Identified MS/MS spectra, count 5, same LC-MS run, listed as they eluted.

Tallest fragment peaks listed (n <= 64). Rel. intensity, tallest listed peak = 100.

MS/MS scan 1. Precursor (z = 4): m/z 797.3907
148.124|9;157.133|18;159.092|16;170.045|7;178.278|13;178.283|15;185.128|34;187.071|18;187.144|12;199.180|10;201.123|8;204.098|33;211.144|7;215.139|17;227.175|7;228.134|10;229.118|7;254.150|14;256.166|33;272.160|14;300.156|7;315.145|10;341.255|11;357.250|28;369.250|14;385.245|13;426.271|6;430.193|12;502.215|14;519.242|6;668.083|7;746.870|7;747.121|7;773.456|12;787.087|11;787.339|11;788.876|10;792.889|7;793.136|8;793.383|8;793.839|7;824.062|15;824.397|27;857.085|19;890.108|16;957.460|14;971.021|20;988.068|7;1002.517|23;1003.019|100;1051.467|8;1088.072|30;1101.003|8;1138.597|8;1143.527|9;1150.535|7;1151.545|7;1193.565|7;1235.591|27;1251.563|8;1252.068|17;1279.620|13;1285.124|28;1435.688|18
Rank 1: LAALGADIERVNDESASEQENKEVVSDLNA
Match probability: 0.90
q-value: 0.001 | Source protein: UDP-N-acetylglucosamine 1-carboxyvinyltransferase 1 (murAA, P70965) | Precursor neutral mass: 3185.534 Da
Peak identities: 157.133: a2; 185.128: b2; 187.071: y2-NH3; 204.098: y2; 256.166: b3; 300.156: y3-NH3; 341.255: a4; 369.250: b4; 426.271: b5; 430.193: internal SDLN; 502.215: y5-NH3; 519.242: y5; 792.889: precursor-H2O^4; 793.136: precursor-NH3^4; 793.383: precursor-NH3^4 M+1; 824.062: b23^3; 824.397: b23^3 M+1; 857.085: b24^3; 890.108: b25^3; 957.460: b27^3; 1235.591: b23^2; 1285.124: b24^2; 1435.688: b27^2

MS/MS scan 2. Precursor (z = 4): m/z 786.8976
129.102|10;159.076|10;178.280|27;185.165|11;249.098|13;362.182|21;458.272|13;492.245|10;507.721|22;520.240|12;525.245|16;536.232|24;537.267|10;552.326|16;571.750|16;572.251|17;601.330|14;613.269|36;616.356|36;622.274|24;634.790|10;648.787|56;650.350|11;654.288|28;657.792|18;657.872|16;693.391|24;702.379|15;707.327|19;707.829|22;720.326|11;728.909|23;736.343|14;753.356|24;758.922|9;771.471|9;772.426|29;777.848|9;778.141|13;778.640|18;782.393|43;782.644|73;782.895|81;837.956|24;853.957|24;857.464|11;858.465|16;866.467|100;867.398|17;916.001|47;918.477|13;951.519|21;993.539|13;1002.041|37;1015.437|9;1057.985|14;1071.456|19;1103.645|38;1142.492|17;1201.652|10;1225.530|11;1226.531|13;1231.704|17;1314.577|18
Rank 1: [-17.0265]-QHLYEVNM[+15.9949]GATAVGTGLNADPEYIKQVVK
Match probability: 0.99
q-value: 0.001 | Source protein: Aspartate ammonia-lyase (ansB, P26899) | Precursor neutral mass: 3143.561 Da
Peak identities: 129.102: y1-H2O; 159.076: internal GT; 249.098: b2; 362.182: b3; 507.721: b8^2; 525.245: b4; 536.232: b9^2; 552.326: y9^2; 571.750: b10^2; 572.251: b10^2 M+1; 601.330: y10-NH3^2; 613.269: b11-H2O^2; 622.274: b11^2; 648.787: b12-H2O^2; 654.288: b5; 657.792: b12^2; 702.379: y12^2; 707.327: b13^2; 707.829: b13^2 M+1; 753.356: b6; 758.922: y13^2; 777.848: b15-NH3^2; 782.393: precursor-H2O^4; 782.644: precursor-NH3^4; 782.895: precursor-NH3^4 M+1; 837.956: y15^2; 857.464: y16-H2O^2; 866.467: y16^2; 867.398: b7; 916.001: y17^2; 951.519: y18^2; 993.539: y19-NH3^2; 1002.041: y19^2; 1071.456: b9; 1103.645: y9; 1142.492: b10; 1201.652: y10-NH3; 1225.530: b11-H2O; 1226.531: b11-H2O M+1; 1314.577: b12

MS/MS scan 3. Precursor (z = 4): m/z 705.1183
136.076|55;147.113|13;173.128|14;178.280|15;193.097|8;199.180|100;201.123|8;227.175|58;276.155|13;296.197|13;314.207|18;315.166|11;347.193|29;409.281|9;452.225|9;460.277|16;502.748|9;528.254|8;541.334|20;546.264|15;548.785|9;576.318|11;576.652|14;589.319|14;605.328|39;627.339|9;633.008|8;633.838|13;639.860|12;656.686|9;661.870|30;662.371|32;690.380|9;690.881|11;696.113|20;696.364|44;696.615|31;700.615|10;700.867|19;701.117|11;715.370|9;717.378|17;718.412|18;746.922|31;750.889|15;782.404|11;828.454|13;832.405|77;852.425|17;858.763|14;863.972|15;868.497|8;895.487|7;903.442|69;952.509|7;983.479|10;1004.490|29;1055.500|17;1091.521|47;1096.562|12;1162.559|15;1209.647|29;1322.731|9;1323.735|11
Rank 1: IISINPANKEEIIGYASTADQELAEK
Match probability: 0.99
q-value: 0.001 | Source protein: 1-pyrroline-5-carboxylate dehydrogenase (rocA, P39634) | Precursor neutral mass: 2816.444 Da
Peak identities: 136.076: immonium Y; 147.113: y1; 173.128: internal IS-CO; 199.180: a2; 201.123: internal IS; 227.175: b2; 276.155: y2; 296.197: b3-H2O; 314.207: b3; 315.166: internal SIN; 347.193: y3; 409.281: b4-H2O; 452.225: y8^2; 460.277: y4; 502.748: y9^2; 541.334: b5; 546.264: y10^2; 589.319: y5; 605.328: b11^2; 661.870: b12^2; 662.371: b12^2 M+1; 700.615: precursor-H2O^4; 700.867: precursor-NH3^4; 701.117: precursor-NH3^4 M+1; 717.378: y6; 718.412: b13^2; 746.922: b14^2; 828.454: b15^2; 832.405: y7; 863.972: b16^2; 903.442: y8; 1004.490: y9; 1091.521: y10; 1162.559: y11; 1209.647: b11; 1322.731: b12; 1323.735: b12 M+1

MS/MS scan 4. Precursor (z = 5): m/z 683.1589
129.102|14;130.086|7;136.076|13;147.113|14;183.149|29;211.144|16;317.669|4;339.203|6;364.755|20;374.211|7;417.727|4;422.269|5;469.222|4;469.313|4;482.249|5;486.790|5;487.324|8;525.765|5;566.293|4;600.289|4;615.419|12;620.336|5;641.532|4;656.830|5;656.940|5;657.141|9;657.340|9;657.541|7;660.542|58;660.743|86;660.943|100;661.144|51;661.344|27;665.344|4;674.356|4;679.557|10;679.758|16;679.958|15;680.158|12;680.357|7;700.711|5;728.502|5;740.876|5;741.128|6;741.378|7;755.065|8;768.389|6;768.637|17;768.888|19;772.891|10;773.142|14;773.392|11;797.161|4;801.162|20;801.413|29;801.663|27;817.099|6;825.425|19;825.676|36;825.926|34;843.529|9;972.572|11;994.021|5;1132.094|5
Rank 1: LPIQTGHSESVYIEIDRDDATVEDIKNLLK
Match probability: 0.90
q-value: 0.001 | Source protein: Aspartate-semialdehyde dehydrogenase (asd, Q04797) | Precursor neutral mass: 3410.758 Da
Peak identities: 129.102: y1-H2O; 130.086: y1-NH3; 136.076: immonium Y; 147.113: y1; 183.149: a2; 211.144: b2; 339.203: internal PIQ; 364.755: y6^2; 374.211: b7^2; 417.727: b8^2; 422.269: y7^2; 469.313: y4-H2O; 482.249: b9^2; 486.790: y8^2; 487.324: y4; 525.765: b10^2; 566.293: b11-H2O^2; 615.419: y5; 656.830: b12^2; 660.542: y29^5; 660.743: y29^5 M+1; 660.943: y29^5 M+2; 661.144: y29^5 M+3; 679.557: precursor-H2O^5; 679.758: precursor-NH3^5; 679.958: precursor-NH3^5 M+1; 680.158: precursor-NH3^5 M+2; 680.357: precursor-NH3^5 M+3; 700.711: y18^3; 728.502: y6; 755.065: y19^3; 768.888: b14-H2O^2; 817.099: y21^3; 825.425: b15-H2O^2; 825.926: b15-NH3^2; 843.529: y7; 972.572: y8; 994.021: y17^2; 1132.094: y19^2

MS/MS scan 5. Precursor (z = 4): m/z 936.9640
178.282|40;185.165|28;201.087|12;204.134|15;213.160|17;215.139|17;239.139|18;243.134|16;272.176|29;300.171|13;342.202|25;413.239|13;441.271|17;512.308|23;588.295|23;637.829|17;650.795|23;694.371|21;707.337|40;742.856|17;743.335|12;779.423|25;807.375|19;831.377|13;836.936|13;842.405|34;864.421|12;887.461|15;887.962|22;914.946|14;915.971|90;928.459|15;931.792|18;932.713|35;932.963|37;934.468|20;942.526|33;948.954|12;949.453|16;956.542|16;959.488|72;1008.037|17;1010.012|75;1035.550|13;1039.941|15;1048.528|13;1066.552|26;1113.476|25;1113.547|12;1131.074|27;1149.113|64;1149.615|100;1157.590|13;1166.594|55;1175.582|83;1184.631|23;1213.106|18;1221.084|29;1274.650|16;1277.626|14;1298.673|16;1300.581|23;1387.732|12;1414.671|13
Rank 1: WINAEEVTENNIAELTSGTDGIIVPGGFGDRGVEGK
Match probability: 0.90
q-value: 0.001 | Source protein: CTP synthase (pyrG, P13242) | Precursor neutral mass: 3743.827 Da
Peak identities: 185.165: internal IV-CO; 201.087: internal AE; 204.134: y2; 213.160: internal IV; 215.139: internal LT; 243.134: internal EL; 272.176: a2; 300.171: b2; 588.295: y12^2; 637.829: y13^2; 694.371: y14^2; 743.335: b6; 779.423: y16^2; 836.936: y17^2; 842.405: b7; 887.461: y18^2; 887.962: y18^2 M+1; 915.971: y19^2; 932.713: precursor-NH3^4; 932.963: precursor-NH3^4 M+1; 959.488: y20^2; 1010.012: y21^2; 1066.552: y22^2; 1131.074: y23^2; 1166.594: y24^2; 1175.582: y12; 1274.650: y13; 1300.581: b11; 1387.732: y14

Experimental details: Sample origin: Bacillus subtilis subsp. subtilis str. 168. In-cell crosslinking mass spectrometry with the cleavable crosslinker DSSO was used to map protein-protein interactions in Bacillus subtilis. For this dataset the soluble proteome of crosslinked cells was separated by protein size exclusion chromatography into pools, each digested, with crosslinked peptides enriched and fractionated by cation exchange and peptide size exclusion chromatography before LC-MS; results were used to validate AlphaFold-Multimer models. The sample: strain: 168; material: cells, soluble proteome; treatment: in-cell crosslinking with DSSO; extract: crosslinked peptides enriched by cation exchange and size exclusion chromatography. Protein digestion was performed with trypsin. The measurements were made on Orbitrap Fusion Lumos.